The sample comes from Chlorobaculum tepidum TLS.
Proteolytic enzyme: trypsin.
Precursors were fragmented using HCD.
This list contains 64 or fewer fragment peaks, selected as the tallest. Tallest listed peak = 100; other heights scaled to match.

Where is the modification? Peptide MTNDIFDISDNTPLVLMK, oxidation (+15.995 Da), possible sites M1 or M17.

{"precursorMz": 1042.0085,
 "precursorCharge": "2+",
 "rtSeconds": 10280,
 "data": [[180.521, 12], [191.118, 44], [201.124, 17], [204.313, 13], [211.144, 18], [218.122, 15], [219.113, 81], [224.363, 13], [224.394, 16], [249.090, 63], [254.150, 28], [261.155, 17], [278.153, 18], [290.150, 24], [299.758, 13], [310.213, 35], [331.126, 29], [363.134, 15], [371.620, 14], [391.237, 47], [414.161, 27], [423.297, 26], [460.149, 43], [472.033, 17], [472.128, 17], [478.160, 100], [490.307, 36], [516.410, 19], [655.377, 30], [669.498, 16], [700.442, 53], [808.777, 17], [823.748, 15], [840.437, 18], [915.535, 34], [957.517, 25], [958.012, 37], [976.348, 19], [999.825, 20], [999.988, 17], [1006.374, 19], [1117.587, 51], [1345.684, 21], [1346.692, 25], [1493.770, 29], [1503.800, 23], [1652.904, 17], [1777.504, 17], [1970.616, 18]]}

The ions b2 at 249.090, b4 at 478.160 and y6 at 700.442 fit M1 and not M17. The peptide is M[Oxidation]TNDIFDISDNTPLVLMK; the site is M1.

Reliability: confident
Marked peaks:
278.153	y2
391.237	y3
490.307	y4
700.442	y6
915.535	y8
1117.587	y10
1345.684	y12
249.090	b2
363.134	b3
478.160	b4
414.161	b4-CH4SO
460.149	b4-H2O
310.213	int. PLV
331.126	int. TND
423.297	int. PLVL
1346.692	y12 M+1